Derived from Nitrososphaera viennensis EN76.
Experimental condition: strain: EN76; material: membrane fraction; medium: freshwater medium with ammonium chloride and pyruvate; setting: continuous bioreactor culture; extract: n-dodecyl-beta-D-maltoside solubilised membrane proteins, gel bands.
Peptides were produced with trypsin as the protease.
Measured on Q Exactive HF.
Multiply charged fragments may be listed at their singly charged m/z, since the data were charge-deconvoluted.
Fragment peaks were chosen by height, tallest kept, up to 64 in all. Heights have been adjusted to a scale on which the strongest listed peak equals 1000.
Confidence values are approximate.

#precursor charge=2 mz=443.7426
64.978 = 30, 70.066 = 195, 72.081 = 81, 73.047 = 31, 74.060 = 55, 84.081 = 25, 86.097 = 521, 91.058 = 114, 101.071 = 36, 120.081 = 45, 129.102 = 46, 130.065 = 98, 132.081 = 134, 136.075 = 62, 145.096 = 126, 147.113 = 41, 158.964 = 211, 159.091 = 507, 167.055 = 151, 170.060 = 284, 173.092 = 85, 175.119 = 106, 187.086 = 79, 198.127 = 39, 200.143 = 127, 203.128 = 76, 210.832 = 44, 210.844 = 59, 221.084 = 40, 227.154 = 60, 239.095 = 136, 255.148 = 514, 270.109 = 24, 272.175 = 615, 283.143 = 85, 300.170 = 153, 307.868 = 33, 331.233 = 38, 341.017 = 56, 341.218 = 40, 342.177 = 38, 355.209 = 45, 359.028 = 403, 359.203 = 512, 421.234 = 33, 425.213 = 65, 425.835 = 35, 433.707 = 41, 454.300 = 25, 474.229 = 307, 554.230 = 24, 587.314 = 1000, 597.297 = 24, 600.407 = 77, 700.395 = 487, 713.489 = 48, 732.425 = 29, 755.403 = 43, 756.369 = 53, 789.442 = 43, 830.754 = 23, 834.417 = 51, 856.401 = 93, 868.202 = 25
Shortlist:
1. WLIDSPR	99%
Modified residues: none
Molecular formula: C41H63N11O11
Calculated mass: 885.4709 Da
Error: -0.2 ppm
Intensity explained: 44%
Bonds covered: 5 of 6
Source protein: Putative SAM-dependent methyltransferase (NVIE_019750, A0A060HRS8)
Taxon: Nitrososphaera viennensis
Observed mass: 885.471 Da
Residues whose order the peaks leave open: S5-P6
Peak identities:
64.978 = 30 <n/a>, 70.066 = 195 <imm P>, 72.081 = 81 <n/a>, 73.047 = 31 <n/a>, 74.060 = 55 <n/a>, 84.081 = 25 <n/a>, 86.097 = 521 <imm L/I>, 91.058 = 114 <n/a>, 101.071 = 36 <n/a>, 120.081 = 45 <n/a>, 129.102 = 46 <n/a>, 130.065 = 98 <n/a>, 132.081 = 134 <n/a>, 136.075 = 62 <n/a>, 145.096 = 126 <n/a>, 147.113 = 41 <n/a>, 158.964 = 211 <n/a>, 159.091 = 507 <imm W>, 167.055 = 151 <n/a>, 170.060 = 284 <n/a>, 173.092 = 85 <n/a>, 175.119 = 106 <y1>, 187.086 = 79 <n/a>, 198.127 = 39 <n/a>, 200.143 = 127 <n/a>, 203.128 = 76 <n/a>, 210.832 = 44 <n/a>, 210.844 = 59 <n/a>, 221.084 = 40 <n/a>, 227.154 = 60 <n/a>, 239.095 = 136 <n/a>, 255.148 = 514 <n/a>, 270.109 = 24 <n/a>, 272.175 = 615 <n/a>, 283.143 = 85 <n/a>, 300.170 = 153 <b2>, 307.868 = 33 <n/a>, 331.233 = 38 <n/a>, 341.017 = 56 <n/a>, 341.218 = 40 <n/a>, 342.177 = 38 <y3-17>, 355.209 = 45 <n/a>, 359.028 = 403 <n/a>, 359.203 = 512 <y3>, 421.234 = 33 <n/a>, 425.213 = 65 <n/a>, 425.835 = 35 <n/a>, 433.707 = 41 <n/a>, 454.300 = 25 <n/a>, 474.229 = 307 <y4>, 554.230 = 24 <n/a>, 587.314 = 1000 <y5>, 597.297 = 24 <b5-18>, 600.407 = 77 <n/a>, 700.395 = 487 <y6>, 713.489 = 48 <n/a>, 732.425 = 29 <n/a>, 755.403 = 43 <n/a>, 756.369 = 53 <n/a>, 789.442 = 43 <n/a>, 830.754 = 23 <n/a>, 834.417 = 51 <n/a>, 856.401 = 93 <n/a>, 868.202 = 25 <n/a>